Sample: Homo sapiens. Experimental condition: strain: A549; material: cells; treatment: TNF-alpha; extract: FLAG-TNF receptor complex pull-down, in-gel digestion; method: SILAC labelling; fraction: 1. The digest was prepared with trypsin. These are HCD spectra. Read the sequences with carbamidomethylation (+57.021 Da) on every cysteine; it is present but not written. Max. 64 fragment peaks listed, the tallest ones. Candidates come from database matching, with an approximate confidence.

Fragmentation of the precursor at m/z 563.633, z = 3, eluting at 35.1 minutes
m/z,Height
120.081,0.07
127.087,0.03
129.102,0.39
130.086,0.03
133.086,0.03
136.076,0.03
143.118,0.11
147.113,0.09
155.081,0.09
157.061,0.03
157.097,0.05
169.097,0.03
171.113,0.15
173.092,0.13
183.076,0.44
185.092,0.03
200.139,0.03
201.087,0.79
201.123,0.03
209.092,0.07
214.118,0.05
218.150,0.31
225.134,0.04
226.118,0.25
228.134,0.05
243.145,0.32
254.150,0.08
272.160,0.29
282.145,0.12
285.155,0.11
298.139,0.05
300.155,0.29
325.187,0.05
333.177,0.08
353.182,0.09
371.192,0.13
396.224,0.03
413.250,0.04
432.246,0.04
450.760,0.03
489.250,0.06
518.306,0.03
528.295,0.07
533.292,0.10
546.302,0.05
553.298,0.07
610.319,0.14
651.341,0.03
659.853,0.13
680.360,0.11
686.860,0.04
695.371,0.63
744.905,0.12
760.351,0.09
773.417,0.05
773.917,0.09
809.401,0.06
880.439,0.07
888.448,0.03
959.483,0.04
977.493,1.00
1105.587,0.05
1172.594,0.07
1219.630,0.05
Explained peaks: y9 at 977.493 | b2 at 201.087 | y13++ at 695.371 | b2-H2O at 183.076 | y1-H2O at 129.102 | NK internal at 243.145 | y2 at 218.150 | b3 at 300.155 | a3 at 272.160 | VA internal at 171.113 | y11++ at 610.319 | y12++ at 659.853 | b4 at 371.192 | a2 at 173.092 | y14++ at 744.905 | b3-H2O at 282.145 | y6 at 680.360 | AVN internal at 285.155 | VA-CO internal at 143.118 | y5 at 533.292 | y15++ isotope at 773.917 | y1 at 147.113 | b4-H2O at 353.182 | y3 at 333.177 | y8 at 880.439 | immonium F at 120.081 | y10++ at 553.298 | y9++ at 489.250 | y7 at 809.401 | y15++ at 773.417 | GVA internal at 228.134 | y11 at 1219.630 | y10 at 1105.587 | GV internal at 157.097 | PAE internal at 298.139 | VN internal at 214.118 | y13-NH3++ at 686.860 | y4 at 432.246 | y9-H2O at 959.483 | AVNK internal at 413.250 | y1-NH3 at 130.086 | b8-H2O++ at 396.224 | y2-NH3 at 201.123 | PA internal at 169.097 | y12-NH3++ at 651.341 | y2-H2O at 200.139
Top hit: [Acetyl]-TGVAVNKPAEFTVDAK
Match probability: 0.99
Calculated mass: 1687.8781 Da
Species: Homo sapiens
Precursor neutral mass: 1687.877 Da